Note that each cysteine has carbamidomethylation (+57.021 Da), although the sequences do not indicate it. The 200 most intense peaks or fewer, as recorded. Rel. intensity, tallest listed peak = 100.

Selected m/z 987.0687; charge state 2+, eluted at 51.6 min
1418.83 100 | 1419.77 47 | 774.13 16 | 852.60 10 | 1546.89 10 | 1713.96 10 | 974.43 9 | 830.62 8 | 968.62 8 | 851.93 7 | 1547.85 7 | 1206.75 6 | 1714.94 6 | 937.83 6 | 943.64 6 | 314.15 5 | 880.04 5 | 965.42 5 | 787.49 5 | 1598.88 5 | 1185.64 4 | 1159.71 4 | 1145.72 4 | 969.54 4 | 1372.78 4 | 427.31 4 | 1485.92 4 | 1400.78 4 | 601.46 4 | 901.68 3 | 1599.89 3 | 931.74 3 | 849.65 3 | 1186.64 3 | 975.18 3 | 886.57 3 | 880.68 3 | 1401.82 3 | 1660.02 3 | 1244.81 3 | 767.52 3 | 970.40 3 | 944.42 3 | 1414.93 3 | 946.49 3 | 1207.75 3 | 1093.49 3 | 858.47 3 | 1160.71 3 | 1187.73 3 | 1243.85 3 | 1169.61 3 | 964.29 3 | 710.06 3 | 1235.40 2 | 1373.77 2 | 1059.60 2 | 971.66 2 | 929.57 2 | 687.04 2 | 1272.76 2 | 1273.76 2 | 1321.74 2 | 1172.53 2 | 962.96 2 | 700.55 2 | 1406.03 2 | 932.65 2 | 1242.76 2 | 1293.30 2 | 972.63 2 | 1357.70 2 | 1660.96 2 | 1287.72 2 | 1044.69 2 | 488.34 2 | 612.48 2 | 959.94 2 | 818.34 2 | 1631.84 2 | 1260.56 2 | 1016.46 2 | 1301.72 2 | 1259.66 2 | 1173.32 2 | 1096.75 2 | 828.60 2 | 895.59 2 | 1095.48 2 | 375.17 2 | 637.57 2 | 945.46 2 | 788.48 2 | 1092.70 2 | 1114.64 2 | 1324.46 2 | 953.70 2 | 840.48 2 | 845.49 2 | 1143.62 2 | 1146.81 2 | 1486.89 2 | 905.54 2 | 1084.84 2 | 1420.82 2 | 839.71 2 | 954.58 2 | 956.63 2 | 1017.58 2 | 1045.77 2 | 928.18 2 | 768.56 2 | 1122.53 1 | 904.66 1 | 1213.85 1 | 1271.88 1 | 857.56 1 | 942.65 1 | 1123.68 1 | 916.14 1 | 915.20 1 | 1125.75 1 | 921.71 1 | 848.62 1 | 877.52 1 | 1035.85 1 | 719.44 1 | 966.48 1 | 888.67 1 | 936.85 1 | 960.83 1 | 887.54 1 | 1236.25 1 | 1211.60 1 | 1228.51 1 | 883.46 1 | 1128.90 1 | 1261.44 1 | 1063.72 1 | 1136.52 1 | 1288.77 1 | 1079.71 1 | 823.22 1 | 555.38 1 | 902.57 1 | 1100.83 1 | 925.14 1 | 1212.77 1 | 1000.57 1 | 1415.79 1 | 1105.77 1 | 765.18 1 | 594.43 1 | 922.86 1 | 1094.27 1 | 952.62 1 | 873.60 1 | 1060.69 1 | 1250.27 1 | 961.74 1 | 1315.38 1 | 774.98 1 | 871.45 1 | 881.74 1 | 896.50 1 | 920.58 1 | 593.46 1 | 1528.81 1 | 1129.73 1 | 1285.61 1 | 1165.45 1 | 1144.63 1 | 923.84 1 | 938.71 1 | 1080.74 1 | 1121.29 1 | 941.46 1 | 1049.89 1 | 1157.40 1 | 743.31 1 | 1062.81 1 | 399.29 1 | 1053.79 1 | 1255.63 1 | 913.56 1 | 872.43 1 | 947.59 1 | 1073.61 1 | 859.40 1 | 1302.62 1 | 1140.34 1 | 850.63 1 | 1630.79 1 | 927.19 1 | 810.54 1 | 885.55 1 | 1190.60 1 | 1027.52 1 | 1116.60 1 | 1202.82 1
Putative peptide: TLVIKPDNTYQVLIDLK
Reliability: very high, 99%
PTMs: none; Chemical formula: C91H153N21O27; Error: -0.8 ppm; Explained intensity: 46%; Cleavages seen: 12 of 16; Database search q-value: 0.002; From protein: Calreticulin (Q9STD3); Neutral mass: 1972.123 Da; Specificity: one end was not made by the enzyme
Peak assignments: 488.34 -> y4, 601.46 -> y5, 700.55 -> y6, 1206.75 -> y10, 1321.74 -> y11, 1418.83 -> y12, 710.06 -> y12^2+, 1546.89 -> y13, 774.13 -> y13^2+, 1660.02 -> y14, 830.62 -> y14^2+, 880.04 -> y15^2+, 314.15 -> b3, 427.31 -> b4, 767.52 -> b7, 1145.72 -> b10, 1273.76 -> b11, 1372.78 -> b12, 1485.92 -> b13, 1598.88 -> b14, 1713.96 -> b15, 1400.78 -> y12-18, 768.56 -> b7 13C, 1146.81 -> b10 13C, 1207.75 -> y10 13C, 1373.77 -> b12 13C, 1419.77 -> y12 13C, 1486.89 -> b13 13C, 1547.85 -> y13 13C, 1599.89 -> b14 13C, 1660.96 -> y14 13C, 1714.94 -> b15 13C

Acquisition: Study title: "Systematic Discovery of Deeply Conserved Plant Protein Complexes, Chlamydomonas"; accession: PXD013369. Organism(s): Chlamydomonas reinhardtii. Recorded for this sample: run type: fraction series; material: whole cells; fraction: 50. Enzyme used for proteolysis: trypsin. Fragmentation type: CID. The fragment scans are low resolution (about ±0.5 m/z).